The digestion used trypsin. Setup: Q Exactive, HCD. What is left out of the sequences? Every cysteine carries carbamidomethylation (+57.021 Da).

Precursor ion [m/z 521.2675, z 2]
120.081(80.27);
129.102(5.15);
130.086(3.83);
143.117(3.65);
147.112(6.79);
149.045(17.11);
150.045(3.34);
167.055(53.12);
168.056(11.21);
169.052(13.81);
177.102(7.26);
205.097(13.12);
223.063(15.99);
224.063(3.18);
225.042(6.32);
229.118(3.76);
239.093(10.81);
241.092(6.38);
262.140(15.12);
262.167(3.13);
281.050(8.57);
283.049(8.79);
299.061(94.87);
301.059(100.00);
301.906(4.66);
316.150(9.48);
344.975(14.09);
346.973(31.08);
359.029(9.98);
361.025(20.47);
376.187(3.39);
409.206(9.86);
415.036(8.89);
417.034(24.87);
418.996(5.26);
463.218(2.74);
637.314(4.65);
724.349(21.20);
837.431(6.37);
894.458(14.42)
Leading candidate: FGISN[Deamidated]LFDK 98%
Modifications: deamidation on N5; Elemental formula: C49H72N10O15; Monoisotopic mass: 1040.5179 Da; Intensity explained: 30%; Cleavages seen: 7 of 8; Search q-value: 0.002; Neutral mass: 1040.520 Da; Order not fixed by the main ion series: N5-L6
Assignments: 120.081 is F immonium; 129.102 is y1-H2O; 130.086 is y1-NH3; 147.112 is y1; 177.102 is a2; 205.097 is b2; 262.140 is y2; 316.150 is internal ISN[Deamidated]; 376.187 is internal N[Deamidated]LF; 409.206 is y3; 463.218 is internal SN[Deamidated]LF; 637.314 is y5; 724.349 is y6; 837.431 is y7; 894.458 is y8